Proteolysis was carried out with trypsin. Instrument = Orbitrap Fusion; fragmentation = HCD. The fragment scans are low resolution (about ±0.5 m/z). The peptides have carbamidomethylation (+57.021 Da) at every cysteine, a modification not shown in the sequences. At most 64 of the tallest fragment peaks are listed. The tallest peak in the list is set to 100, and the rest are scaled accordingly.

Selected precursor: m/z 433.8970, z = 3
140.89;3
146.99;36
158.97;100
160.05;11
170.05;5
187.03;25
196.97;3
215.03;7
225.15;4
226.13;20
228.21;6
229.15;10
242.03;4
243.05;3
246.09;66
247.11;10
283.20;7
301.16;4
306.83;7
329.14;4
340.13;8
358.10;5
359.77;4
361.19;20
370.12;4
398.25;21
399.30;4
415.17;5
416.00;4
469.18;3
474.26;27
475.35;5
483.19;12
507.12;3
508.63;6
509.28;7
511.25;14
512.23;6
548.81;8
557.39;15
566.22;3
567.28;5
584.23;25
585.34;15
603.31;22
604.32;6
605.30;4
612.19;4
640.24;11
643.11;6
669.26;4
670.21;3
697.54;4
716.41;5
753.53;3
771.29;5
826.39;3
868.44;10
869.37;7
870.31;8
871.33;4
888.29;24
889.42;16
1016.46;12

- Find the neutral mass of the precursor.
  (m/z − 1.00728) × 3 = 1298.669 Da.

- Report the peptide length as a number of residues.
  Residue count: 12.

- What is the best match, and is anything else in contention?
  DAPKGDIELDVK
Conf.: high
Close rivals: none

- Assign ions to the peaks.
  146.99 [y1 +K], 246.09 [y2 +V], 361.19 [y3 +D], 474.26 [y4 +L], 603.31 [y5 +E], 716.41 [y6 +I], 888.29 [y8 +GD], 1016.46 [y9 +K], 557.39 [y10++ +P], 187.03 [b2 +DA], 469.18 [b5 +PKG], 584.23 [b6 +D], 826.39 [b8 +IE], 229.15 [y2-NH3], 566.22 [b6-H2O], 158.97 [a2], 475.35 [y4 iso1], 604.32 [y5 iso1], 889.42 [y8 iso1]

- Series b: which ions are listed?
  b2, b5, b6 and b8.

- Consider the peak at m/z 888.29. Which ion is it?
  m/z 888.29 is identified as y8, representing the last 8 residues (GDIELDVK), charge 1+.

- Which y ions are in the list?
  y1, y2, y3, y4, y5, y6, y8, y9 and y10.

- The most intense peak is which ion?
  m/z 158.97 = a2; the first 2 residues (DA), charge 1+, minus CO.